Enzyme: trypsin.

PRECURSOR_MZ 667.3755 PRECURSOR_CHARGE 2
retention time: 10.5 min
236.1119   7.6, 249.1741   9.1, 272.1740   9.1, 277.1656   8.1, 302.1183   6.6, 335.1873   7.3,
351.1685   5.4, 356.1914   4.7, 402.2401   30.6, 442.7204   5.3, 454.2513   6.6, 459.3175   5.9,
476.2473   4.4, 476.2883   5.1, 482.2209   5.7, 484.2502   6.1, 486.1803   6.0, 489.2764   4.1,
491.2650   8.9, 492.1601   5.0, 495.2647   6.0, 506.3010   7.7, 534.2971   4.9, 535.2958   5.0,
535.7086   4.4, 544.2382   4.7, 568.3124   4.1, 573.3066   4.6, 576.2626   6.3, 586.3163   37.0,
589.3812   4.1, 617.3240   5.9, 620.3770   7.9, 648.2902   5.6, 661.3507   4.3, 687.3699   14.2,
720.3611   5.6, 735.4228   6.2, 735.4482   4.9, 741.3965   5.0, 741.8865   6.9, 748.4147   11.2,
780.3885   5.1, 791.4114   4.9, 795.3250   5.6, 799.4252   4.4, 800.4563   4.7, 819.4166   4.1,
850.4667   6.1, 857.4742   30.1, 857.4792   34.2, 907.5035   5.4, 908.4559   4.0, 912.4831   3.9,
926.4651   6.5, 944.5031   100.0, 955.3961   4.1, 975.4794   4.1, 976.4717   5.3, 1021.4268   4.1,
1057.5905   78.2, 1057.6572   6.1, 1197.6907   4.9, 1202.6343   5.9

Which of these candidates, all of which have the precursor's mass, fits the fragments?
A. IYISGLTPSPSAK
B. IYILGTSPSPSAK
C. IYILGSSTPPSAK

Result: A, IYISGLTPSPSAK. Totals of matched b and y ions: 10 for A, 6 for B and 4 for C.

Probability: 0.99
Fragment annotation: 944.5031 -> y10; 1057.5905 -> y11; 586.3163 -> y6; 402.2401 -> y4; 857.4742 -> y9; 687.3699 -> y7; 748.4147 -> b7; 506.3010 -> a5; 335.1873 -> y7-18^2; 1202.6343 -> y12-18; 534.2971 -> b5; 800.4563 -> y8; 489.2764 -> y5; 568.3124 -> y6-18